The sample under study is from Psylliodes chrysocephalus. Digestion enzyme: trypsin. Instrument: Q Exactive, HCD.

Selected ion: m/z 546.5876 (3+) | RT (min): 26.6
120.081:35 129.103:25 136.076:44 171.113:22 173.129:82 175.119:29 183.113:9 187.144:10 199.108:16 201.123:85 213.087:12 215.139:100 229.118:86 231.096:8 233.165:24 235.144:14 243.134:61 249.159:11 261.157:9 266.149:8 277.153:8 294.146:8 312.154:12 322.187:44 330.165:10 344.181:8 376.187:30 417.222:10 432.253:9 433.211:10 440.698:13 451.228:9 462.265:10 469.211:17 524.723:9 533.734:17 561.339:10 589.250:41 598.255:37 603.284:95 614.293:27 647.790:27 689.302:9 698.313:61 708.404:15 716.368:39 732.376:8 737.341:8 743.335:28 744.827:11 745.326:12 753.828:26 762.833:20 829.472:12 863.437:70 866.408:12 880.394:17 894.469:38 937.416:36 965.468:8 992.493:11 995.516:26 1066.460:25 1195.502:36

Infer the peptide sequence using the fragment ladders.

For the precursor at m/z 546.5876 in charge state 3+, the neutral mass is 1636.741 Da.

y-ion series, C-terminus onward, starting at 19.018 (water plus a proton):
y1 175.119: +156.101 = R
y2 322.187: +147.068 = F
y3 451.228: +129.041 = E
y4 614.293: +163.065 = Y
y5 743.335: +129.042 = E
y6 880.394: +137.059 = H
y7 937.416: +57.022 = G
y8 1066.460: +129.044 = E
y9 1195.502: +129.042 = E
Remainder from the last y ion to MH+: 442.25 = a gap (residues unknown)

b-ion series, N-terminus onward, starting at 1.007 (a proton):
b2 243.134: +242.127 = tentatively E + L/I, or K + N, order unknown
b3 344.181: +101.047 = T

The complement of y 1195.502 lies 99.07 from b 344.181: V

The steps fix {242.127}TVEEGHEYEFR, where a mass stands for residues that they leave open.

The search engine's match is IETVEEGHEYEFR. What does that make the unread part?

IE weighs 242.127, for the gap of 242.127.
Calculated mass 1636.737 Da; observed 1636.741 Da.

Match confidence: very strong
Peak labels: a2 at 215.139 | internal VE at 229.118 | internal TV at 201.123 | internal TV-CO at 173.129 | y11²⁺ at 698.313 | b2 at 243.134 | immonium Y at 136.076 | y2 at 322.187 | y9-H2O²⁺ at 589.250 | y9²⁺ at 598.255 | y9 at 1195.502 | y7 at 937.416 | immonium F at 120.081 | y1 at 175.119 | y5 at 743.335 | y10²⁺ at 647.790 | y4 at 614.293 | y12-H2O²⁺ at 753.828 | y8 at 1066.460 | y12²⁺ at 762.833 | y7²⁺ at 469.211 | y6 at 880.394 | y8²⁺ at 533.734 | y6²⁺ at 440.698 | internal ETV-H2O at 312.154 | internal ET-H2O at 213.087 | internal ETV at 330.165 | y11-H2O²⁺ at 689.302 | internal TV-H2O at 183.113 | y3 at 451.228 | y8-H2O²⁺ at 524.723 | b3 at 344.181 | internal ET at 231.096